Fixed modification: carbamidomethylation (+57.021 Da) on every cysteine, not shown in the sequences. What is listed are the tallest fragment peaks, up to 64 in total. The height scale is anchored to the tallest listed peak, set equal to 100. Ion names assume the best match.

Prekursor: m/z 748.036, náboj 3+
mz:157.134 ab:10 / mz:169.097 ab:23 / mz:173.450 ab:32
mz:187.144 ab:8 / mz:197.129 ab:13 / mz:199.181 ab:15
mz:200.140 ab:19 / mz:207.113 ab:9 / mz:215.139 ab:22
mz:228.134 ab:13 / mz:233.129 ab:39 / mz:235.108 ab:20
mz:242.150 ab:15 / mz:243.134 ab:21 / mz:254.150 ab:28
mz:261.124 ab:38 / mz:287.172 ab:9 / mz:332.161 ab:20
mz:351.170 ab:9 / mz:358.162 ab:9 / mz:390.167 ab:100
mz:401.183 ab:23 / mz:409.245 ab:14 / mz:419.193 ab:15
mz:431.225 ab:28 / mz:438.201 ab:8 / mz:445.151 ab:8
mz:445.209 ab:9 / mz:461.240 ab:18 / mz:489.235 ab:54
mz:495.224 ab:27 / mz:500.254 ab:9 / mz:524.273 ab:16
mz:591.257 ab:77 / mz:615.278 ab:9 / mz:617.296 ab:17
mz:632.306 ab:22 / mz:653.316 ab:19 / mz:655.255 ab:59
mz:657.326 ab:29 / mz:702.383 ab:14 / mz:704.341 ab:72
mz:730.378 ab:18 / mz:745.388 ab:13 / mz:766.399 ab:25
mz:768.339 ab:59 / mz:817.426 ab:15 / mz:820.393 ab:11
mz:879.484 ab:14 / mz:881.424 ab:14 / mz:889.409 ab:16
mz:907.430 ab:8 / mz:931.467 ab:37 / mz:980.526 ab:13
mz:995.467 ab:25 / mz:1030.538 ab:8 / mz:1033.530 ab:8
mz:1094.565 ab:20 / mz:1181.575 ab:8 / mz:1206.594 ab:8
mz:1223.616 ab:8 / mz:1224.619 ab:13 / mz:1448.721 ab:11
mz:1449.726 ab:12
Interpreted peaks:
- y3, 351.17
- y4, 438.20
- y5, 495.22
- y6, 655.26
- y7, 768.34
- y8, 881.42
- y9, 995.47
- y11, 1181.58
- b3, 242.15
- b7, 730.38
- y3-CH4SO, 287.17
- y5-CH4SO, 431.23
- y6-CH4SO, 591.26
- y7-CH4SO, 704.34
- y8-CH4SO, 817.43
- y9-CH4SO, 931.47
- y9-H2O 2+, 489.24
- y10-CH4SO, 1030.54
- y14-CH4SO, 1448.72
- a7, 702.38
- internal PAY, 332.16
- internal PYE, 390.17
- internal PAYS, 419.19
- internal PAYSVN, 632.31
- internal PYEVPA, 657.33
- y14-CH4SO isotope, 1449.73
ID: AGIPYEVPAYSVNIICGSGM[Oxidation]K
Assignment confidence: secure, 99%
Molecular formula: C99H156N24O31S2 | Explained intensity: 55% | Backbone bonds with an ion: 10 of 20 | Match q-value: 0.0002 | Protein: Acetyl-CoA C-acetyltransferase (atoB, D5RE94) | Order not fixed by the main ion series: A1-I3, P4-V7, P8-Y10, S11-V12, G19-K21

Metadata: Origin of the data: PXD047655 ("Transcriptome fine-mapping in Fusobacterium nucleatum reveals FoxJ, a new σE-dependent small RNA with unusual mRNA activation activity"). Organism: Fusobacterium nucleatum subsp. nucleatum ATCC 23726. Sample conditions: strain: ATCC 23726; material: cells; genome: NZ_CP028109.1. The sample was digested using trypsin. The peptide ions were fragmented by HCD; the mass spectrometer was Orbitrap Fusion.